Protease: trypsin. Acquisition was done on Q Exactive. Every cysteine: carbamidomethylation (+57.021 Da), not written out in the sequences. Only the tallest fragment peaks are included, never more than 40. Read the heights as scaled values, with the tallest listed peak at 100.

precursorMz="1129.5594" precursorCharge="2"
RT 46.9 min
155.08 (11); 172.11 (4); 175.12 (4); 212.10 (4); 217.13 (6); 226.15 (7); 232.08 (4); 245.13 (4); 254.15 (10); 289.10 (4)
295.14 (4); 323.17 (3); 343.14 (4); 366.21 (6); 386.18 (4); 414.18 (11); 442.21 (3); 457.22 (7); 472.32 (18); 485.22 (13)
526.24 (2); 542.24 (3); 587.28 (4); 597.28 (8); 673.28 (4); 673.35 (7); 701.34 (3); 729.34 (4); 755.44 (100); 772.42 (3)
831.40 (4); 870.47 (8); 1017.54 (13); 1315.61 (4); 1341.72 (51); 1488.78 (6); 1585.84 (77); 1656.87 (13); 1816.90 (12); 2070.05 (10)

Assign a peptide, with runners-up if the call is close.
1) GMPGVCAPFPNIFDPADLLAR	99%

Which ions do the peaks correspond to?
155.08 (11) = int. PG; 172.11 (4) = n/a; 175.12 (4) = y1+; 212.10 (4) = int. PN; 217.13 (6) = int. PF-CO; 226.15 (7) = n/a; 232.08 (4) = int. CA; 245.13 (4) = int. PF; 254.15 (10) = int. PGV; 289.10 (4) = n/a
295.14 (4) = n/a; 323.17 (3) = n/a; 343.14 (4) = b4+; 366.21 (6) = n/a; 386.18 (4) = n/a; 414.18 (11) = int. PGVC; 442.21 (3) = b5+; 457.22 (7) = n/a; 472.32 (18) = y4+; 485.22 (13) = int. PGVCA
526.24 (2) = n/a; 542.24 (3) = n/a; 587.28 (4) = int. PNIFD; 597.28 (8) = n/a; 673.28 (4) = b7+; 673.35 (7) = n/a; 701.34 (3) = n/a; 729.34 (4) = n/a; 755.44 (100) = y7+; 772.42 (3) = n/a
831.40 (4) = n/a; 870.47 (8) = y8+; 1017.54 (13) = y9+; 1315.61 (4) = n/a; 1341.72 (51) = y12+; 1488.78 (6) = y13+; 1585.84 (77) = y14+; 1656.87 (13) = y15+; 1816.90 (12) = y16+; 2070.05 (10) = y19+

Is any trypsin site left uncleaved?
No missed cleavages.

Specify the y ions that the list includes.
y1, y4, y7, y8, y9, y12, y13, y14, y15, y16 and y19.

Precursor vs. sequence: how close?
Calculated m/z: 1129.5585; error: +0.8 ppm.